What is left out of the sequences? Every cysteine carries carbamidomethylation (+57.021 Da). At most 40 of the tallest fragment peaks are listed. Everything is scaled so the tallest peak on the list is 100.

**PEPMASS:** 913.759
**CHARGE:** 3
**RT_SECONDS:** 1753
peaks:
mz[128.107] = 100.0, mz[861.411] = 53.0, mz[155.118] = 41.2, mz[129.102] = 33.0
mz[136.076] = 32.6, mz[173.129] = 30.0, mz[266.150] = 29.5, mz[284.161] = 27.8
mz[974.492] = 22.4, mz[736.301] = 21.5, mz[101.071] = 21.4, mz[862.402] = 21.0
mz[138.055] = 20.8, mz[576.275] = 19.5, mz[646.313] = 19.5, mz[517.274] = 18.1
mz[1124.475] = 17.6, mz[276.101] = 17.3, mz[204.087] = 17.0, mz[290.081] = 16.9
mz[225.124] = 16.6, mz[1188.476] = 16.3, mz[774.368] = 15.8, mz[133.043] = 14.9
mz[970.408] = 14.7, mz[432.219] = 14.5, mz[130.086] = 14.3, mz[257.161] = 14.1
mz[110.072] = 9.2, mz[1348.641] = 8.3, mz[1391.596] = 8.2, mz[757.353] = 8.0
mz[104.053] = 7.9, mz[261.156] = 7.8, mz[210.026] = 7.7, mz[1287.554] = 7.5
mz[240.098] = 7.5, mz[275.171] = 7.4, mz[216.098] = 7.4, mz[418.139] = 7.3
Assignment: [+42.0106]-LQQENEQHSLVCEQLSQENQQK
Estimated confidence: fairly high
Backbone bonds with an ion: 8 of 21; From protein: Cilia- and flagella-associated protein 58 (CFAP58, Q5T655); Residues: 284-305; Protein's organism: Homo sapiens
Fragment assignments: 275.17 y2, 517.27 y4, 646.31 y5, 774.37 y6, 861.41 y7, 974.49 y8, 1391.60 y11, 284.16 b2, 1348.64 b11, 129.10 y1-18, 130.09 y1-17, 257.16 y2-18, 757.35 y6-17, 266.15 b2-18, 128.11 a1, 216.10 SQ internal, 290.08 CE internal, 418.14 CEQ internal, 101.07 Imm-Q, 110.07 Imm-H, 133.04 Imm-C(cam)
Further peaks fit a co-eluting peptide: SGMYTVAM[+15.9949]AYCGSGNNK/2 at m/z 913.88, with 261.16 y2, 276.10 b3, 432.22 y4, 576.28 y6, 736.30 y7, 970.41 y9, 1188.48 y11

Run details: The sample derives from Homo sapiens. Part of the Human Proteome Project chromosome-centric effort to find missing proteins in ejaculated human spermatozoa. Sperm proteins were fractionated and analysed by shotgun LC-MS/MS, with candidate missing proteins validated by targeted LC-SRM and antibody-based methods. Conditions of this sample: material: ejaculated spermatozoa. Protease used: trypsin. The experiment used HCD for fragmentation.